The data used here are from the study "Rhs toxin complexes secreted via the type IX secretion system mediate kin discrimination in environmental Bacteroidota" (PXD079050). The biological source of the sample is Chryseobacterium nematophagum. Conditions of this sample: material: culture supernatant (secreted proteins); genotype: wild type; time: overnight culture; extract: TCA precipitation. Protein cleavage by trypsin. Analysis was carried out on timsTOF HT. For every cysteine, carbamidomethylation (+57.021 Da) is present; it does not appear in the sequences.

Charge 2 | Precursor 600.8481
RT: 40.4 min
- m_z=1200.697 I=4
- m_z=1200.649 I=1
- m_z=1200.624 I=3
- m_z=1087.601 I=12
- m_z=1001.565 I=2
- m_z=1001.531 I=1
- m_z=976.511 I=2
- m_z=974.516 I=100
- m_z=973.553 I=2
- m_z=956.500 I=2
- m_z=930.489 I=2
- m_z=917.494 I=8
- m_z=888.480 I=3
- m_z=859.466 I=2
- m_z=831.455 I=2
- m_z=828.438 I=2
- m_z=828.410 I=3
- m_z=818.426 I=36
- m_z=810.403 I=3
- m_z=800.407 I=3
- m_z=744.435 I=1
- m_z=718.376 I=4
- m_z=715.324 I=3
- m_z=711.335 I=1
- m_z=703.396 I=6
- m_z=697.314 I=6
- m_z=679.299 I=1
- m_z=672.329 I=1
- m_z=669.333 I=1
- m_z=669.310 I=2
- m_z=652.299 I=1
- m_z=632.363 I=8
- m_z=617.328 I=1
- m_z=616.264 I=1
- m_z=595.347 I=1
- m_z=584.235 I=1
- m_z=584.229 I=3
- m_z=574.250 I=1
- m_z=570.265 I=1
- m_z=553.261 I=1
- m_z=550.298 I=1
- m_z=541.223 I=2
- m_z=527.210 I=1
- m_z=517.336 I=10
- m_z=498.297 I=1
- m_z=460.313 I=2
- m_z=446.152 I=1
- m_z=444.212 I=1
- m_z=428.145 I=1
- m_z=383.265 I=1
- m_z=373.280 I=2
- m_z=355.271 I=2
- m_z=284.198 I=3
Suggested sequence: IIGVDADGSILK, 0.99
Mods: none
Theoretical neutral mass: 1199.6762 Da
Precursor mass error: +4.6 ppm
Share of listed intensity explained: 75%
Cleavages seen: 9 of 11
Order not shown by the fragments: I10-K12
Annotated peaks: b3 = 284.198, y3-H2O = 355.271, y3 = 373.280, b4 = 383.265, y4 = 460.313, b5 = 498.297, y5 = 517.336, y6 = 632.363, y7 = 703.396, y8-H2O = 800.407, b9-H2O = 810.403, y8 = 818.426, b9 = 828.410, y9 = 917.494, y10-H2O = 956.500, y10 = 974.516, y11 = 1087.601
Likely also present: AELGITDDLVR [z=2] - y5 = 617.328, y6 = 718.376, y7 = 831.455, y8 = 888.480, y9 = 1001.565